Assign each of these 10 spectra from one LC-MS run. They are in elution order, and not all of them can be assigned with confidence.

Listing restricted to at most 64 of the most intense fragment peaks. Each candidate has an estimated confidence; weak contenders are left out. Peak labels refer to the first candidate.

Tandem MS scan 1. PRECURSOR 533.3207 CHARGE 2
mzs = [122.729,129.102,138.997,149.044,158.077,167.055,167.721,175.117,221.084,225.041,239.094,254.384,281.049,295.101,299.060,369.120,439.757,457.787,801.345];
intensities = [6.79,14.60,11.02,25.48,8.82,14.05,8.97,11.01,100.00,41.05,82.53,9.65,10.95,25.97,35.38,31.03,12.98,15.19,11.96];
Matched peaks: -
Best match: unknown

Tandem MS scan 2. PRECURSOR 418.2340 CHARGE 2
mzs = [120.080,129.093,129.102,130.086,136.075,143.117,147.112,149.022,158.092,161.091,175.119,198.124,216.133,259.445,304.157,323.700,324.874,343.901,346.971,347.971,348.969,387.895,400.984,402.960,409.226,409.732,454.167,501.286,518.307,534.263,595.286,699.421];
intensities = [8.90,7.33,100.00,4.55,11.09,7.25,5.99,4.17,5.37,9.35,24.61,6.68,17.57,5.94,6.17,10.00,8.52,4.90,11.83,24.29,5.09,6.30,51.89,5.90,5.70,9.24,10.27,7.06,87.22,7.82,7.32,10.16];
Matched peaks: -
Best match: not identified

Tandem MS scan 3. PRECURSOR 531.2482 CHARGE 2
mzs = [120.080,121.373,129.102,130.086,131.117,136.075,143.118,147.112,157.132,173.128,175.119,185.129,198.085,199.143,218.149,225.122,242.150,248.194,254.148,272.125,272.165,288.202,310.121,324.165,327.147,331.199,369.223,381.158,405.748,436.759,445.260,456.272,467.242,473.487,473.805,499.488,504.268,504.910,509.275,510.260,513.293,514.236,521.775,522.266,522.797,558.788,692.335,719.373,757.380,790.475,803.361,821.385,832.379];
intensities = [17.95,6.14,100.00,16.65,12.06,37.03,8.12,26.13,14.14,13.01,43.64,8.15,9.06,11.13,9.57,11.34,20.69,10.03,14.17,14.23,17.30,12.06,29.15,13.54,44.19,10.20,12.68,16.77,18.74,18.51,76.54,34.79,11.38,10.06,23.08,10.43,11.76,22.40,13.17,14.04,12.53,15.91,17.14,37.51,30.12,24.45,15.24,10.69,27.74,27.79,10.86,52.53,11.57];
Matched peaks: -
Best match: no reliable match

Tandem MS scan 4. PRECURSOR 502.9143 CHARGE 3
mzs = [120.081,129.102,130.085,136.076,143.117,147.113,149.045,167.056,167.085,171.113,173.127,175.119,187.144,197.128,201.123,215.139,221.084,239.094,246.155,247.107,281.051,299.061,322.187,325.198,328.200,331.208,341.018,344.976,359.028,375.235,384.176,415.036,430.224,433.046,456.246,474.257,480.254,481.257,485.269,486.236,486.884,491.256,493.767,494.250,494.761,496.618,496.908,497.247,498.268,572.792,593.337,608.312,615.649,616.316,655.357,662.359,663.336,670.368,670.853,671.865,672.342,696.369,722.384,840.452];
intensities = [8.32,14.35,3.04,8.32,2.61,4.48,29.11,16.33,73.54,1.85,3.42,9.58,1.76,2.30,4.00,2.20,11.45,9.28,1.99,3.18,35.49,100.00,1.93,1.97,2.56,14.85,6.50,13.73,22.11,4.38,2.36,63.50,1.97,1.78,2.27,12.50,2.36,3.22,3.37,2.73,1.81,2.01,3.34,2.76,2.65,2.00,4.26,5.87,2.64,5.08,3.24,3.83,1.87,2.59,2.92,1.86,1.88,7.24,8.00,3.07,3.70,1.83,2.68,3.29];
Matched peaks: 120.08: imm(F), 136.08: imm(Y), 175.12: y1, 384.18: b7-H2O^2, 430.22: y7^2, 480.25: y4, 496.91: p-H2O^3, 497.25: p-NH3^3, 572.79: y10^2, 593.34: y5, 608.31: y11^2, 722.38: y6
Best match: QYAGLDHELAFSR 75%

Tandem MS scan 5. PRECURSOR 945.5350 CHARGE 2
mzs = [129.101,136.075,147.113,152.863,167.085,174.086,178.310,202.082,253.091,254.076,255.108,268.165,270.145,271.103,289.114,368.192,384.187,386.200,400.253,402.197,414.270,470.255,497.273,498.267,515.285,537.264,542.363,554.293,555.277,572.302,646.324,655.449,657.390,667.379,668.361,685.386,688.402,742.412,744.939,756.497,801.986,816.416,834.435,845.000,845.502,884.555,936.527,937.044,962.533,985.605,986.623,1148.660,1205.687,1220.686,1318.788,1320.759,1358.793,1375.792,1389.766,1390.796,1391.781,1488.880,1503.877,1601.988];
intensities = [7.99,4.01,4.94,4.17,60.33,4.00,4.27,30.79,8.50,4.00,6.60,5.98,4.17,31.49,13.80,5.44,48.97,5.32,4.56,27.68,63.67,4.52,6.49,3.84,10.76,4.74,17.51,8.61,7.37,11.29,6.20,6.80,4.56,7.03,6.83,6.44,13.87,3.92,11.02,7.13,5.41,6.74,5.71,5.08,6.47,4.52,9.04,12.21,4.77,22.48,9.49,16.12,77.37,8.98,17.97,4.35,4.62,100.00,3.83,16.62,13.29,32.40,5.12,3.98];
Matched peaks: -
Best match: no peptide assigned

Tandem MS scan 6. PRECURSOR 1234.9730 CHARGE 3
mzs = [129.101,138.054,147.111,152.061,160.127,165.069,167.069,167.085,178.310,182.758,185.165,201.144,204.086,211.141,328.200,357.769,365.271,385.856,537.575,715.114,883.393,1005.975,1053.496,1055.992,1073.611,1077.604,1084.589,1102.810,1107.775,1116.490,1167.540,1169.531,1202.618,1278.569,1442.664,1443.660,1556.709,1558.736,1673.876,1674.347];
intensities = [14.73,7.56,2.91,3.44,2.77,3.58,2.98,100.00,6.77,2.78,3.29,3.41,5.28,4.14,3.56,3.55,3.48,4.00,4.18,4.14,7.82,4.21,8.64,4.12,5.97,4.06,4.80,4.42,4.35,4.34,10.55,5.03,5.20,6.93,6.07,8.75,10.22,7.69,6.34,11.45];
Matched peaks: -
Best match: none found

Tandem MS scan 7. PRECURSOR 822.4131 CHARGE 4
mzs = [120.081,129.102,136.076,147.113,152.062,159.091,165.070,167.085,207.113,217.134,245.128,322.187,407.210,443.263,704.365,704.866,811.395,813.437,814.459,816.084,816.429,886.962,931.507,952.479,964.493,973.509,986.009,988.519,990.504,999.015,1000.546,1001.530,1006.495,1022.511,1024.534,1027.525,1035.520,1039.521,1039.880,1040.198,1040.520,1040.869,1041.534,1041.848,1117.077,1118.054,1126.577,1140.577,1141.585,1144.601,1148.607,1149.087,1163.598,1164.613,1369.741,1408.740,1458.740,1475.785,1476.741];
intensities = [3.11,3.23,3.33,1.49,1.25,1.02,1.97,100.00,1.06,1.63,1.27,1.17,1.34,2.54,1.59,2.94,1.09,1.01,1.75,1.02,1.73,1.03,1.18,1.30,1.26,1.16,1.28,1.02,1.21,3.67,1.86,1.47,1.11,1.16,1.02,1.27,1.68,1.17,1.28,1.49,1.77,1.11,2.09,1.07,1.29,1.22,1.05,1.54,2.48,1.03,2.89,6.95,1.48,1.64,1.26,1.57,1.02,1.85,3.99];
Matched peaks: -
Best match: unassigned

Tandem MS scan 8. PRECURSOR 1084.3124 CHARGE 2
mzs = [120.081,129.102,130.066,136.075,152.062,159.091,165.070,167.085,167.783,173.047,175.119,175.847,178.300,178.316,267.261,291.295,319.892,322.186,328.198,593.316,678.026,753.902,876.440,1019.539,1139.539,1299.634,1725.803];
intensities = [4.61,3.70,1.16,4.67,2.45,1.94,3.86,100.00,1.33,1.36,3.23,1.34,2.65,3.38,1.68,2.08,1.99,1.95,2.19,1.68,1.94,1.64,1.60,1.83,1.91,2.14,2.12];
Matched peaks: -
Best match: no reliable match

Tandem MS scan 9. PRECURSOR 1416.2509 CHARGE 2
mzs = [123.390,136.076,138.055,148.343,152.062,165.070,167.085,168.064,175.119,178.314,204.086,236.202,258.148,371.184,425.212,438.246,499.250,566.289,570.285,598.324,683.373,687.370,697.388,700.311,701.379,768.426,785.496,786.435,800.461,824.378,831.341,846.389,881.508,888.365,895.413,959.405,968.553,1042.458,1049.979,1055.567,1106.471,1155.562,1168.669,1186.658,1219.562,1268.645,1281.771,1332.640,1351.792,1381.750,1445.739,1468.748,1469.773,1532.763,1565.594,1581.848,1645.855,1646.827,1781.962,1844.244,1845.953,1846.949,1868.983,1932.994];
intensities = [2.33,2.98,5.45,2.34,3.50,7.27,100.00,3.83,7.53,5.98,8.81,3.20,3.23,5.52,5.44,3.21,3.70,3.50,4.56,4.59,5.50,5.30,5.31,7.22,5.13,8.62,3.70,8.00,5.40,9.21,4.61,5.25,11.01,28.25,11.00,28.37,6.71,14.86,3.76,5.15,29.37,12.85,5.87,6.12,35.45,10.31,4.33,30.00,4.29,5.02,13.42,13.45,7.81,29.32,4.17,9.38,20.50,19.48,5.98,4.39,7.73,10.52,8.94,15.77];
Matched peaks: 136.08: imm(Y), 175.12: y1, 425.21: y3, 697.39: b8-H2O, 700.31: y5, 768.43: b9-H2O, 786.44: b9, 831.34: y6, 881.51: b10-H2O, 888.37: y7, 895.41: y8-CH4SO, 959.41: y8, 968.55: b11-H2O, 1055.57: b12-H2O, 1106.47: y9, 1155.56: y10-CH4SO, 1168.67: b13-H2O, 1186.66: b13, 1219.56: y10, 1268.65: y11-CH4SO, 1332.64: y11, 1445.74: y12, 1532.76: y13, 1581.85: y14-CH4SO, 1645.86: y14, 1781.96: y16-CH4SO, 1845.95: y16, 1846.95: y16 13C, 1868.98: y17-CH4SO, 1932.99: y17
Best match: VVGTGTSLALSSLLSLLLFAGMQM[Oxidation]YSR 95%; or VVGTGTSLALSSLLSLLLFAGM[Oxidation]QMYSR 5%
These differ only in where the modification sits.

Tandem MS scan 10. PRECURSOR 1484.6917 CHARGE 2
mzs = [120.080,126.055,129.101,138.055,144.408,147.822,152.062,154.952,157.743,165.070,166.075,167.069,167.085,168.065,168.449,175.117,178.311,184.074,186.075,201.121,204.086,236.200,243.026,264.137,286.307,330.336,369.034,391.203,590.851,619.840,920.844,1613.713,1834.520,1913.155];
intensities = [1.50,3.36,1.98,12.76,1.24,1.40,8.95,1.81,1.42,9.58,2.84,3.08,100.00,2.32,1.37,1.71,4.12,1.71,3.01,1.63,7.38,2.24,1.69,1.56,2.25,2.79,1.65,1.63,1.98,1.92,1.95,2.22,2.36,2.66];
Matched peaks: -
Best match: unknown

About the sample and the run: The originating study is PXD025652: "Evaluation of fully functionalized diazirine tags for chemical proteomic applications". The material is from Homo sapiens. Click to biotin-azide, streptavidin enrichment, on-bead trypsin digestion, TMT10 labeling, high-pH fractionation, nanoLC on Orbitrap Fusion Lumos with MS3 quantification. Digest: trypsin. Fragmentation by HCD; spectra measured on Orbitrap Fusion Lumos.